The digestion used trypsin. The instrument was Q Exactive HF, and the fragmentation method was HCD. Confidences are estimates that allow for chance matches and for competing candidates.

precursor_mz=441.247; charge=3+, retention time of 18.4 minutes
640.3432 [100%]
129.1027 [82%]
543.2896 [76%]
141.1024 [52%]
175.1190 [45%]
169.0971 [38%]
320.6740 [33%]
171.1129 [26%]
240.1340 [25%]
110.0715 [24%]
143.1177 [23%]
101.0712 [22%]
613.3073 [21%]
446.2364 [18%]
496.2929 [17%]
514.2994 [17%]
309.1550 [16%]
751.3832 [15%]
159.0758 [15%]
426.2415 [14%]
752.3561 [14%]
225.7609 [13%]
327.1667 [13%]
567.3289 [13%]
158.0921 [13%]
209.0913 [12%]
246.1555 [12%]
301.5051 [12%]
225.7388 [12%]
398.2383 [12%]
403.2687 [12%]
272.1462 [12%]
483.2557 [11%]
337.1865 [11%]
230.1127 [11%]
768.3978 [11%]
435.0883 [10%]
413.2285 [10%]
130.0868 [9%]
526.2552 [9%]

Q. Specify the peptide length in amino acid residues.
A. Residue count: 13.

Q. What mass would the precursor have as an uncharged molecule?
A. (m/z − 1.00728) × 3 = 1320.719 Da.

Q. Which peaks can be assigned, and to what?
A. y1 +R (175.12), y4 +AAE (446.24), y5 +P (543.29), y5^2 (272.15), y6 +P (640.34), y6^2 (320.67), y7 +Q (768.40), b2 +PA (169.10), b3 +A (240.13), b4 +S (327.17), y1-NH3 (158.09), b4-H2O (309.16), a2 (141.10), internal-AS (159.08), internal-AAS (230.11), internal-PPAA (337.19), imm. Q (101.07)

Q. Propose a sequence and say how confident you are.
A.
1. PAASVKQPPAAER | 0.99

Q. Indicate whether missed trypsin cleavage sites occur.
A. 1 altogether: after K6.

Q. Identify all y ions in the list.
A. y1, y4, y5, y6 and y7.

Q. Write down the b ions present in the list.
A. b2, b3 and b4.